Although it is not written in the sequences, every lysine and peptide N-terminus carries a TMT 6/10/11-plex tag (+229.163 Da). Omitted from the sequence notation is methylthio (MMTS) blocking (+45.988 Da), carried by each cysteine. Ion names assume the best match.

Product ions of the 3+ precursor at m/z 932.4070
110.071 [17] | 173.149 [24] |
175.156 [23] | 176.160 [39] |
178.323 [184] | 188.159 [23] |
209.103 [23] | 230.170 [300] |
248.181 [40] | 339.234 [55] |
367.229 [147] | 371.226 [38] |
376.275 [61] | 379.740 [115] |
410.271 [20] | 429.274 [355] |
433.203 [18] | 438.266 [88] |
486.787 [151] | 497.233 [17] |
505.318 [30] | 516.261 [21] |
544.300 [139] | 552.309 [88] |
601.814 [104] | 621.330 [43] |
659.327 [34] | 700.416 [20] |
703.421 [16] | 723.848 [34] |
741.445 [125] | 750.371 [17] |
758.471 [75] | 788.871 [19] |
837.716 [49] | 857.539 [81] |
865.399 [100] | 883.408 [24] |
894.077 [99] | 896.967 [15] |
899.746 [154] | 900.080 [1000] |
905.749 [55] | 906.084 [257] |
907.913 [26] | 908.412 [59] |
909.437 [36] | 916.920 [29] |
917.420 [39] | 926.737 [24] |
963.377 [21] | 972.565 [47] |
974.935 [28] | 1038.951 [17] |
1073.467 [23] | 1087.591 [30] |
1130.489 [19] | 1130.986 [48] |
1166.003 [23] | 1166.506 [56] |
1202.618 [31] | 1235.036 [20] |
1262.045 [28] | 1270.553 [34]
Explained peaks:
  429.274 y5 2+
  230.170 tag ion
  899.746 p-H3PO4 3+
  486.787 y6 2+
  367.229 b1
  544.300 y7 2+
  741.445 y4-NH3
  379.740 y4 2+
  601.814 y8 2+
  865.399 b6-H3PO4
  438.266 b2
  552.309 b3
  857.539 y5
  758.471 y4
  376.275 y1
  908.412 y13-NH3 2+
  1166.506 y18-H3PO4 2+ isotope
  339.234 a1
  1130.986 y17-H3PO4 2+ isotope
  972.565 y6
  621.330 b4-H3PO4
  917.420 y13 2+ isotope
  371.226 y4-NH3 2+
  723.848 y10 2+
  659.327 y9 2+
  1202.618 y8
  505.318 y2
  1087.591 y7
  916.920 y13 2+
  907.913 y13-H2O 2+
  926.737 p-NH3 3+
  1166.003 y18-H3PO4 2+
  1073.467 y16-H3PO4 2+
  963.377 b6
  410.271 a2
  1130.489 y17-H3PO4 2+
  433.203 b6-H3PO4 2+
  110.071 Imm-H
  750.371 b5-H3PO4
  1038.951 y15 2+
  497.233 b7-H3PO4 2+
Proposed peptide: HANS[+79.9663]EDQEEEDDDDVPREK, very strong, 99%
Mods: phosphorylation on S4; Molecular formula: C104[13C]8H174N29[15N]2O50P; Calculated mass: 2794.1973 Da; Cleavages seen: 14 of 18; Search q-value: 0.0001; Protein's organism: Mus musculus; Precursor neutral mass: 2794.199 Da

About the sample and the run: The sample was sourced from Mus musculus. Sample conditions: strain: C57BL/6J; material: quadriceps muscle; extract: TiO2 phosphopeptide enrichment (acetyl-lysine flow-through); sex: male; mixed groups: young, aged, aged + Corylin, pooled reference. The digesting enzyme was trypsin. The instrument was Orbitrap Fusion Lumos.